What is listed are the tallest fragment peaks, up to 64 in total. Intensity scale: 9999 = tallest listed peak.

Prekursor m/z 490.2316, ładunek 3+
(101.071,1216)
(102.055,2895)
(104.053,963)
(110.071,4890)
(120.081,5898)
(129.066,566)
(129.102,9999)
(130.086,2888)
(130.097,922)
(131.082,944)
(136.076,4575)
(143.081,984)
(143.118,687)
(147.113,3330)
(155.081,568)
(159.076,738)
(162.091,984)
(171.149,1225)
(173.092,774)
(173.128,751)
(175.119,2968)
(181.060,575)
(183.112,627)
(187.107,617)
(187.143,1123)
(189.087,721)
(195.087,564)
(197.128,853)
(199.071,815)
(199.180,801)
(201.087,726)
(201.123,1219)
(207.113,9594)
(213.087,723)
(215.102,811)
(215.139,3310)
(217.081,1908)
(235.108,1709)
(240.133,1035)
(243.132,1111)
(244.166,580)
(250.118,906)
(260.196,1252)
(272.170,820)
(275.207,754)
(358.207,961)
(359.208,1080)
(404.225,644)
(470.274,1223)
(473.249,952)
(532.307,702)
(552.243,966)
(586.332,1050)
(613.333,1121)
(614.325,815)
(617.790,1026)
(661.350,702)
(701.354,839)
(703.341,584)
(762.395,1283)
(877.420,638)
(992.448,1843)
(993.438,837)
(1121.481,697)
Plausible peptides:
  SFLEDDTEEQKK (prob. 99%)
Chemical formula: C62H97N15O26 | Calculated monoisotopic mass: 1467.6729 Da | Precursor mass error: +0.0 ppm | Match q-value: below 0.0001 | Source protein: GM01918p (HP1b, Q95SE0) | Order taken from the database: S1-F2, E9-Q10
Annotation: Q immonium 101.071; E immonium 102.055; F immonium 120.081; y1-H2O 129.102; y1-NH3 130.086; y1 147.113; a2 207.113; b2 235.108; y2 275.207; y4 532.307; y9-H2O^2 552.243; y10^2 617.790; y5 661.350; y6 762.395; y7 877.420; y8 992.448; y9 1121.481

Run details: The sample derives from Drosophila melanogaster. Proteolysis: trypsin. Note that the data were acquired on Q Exactive with HCD fragmentation.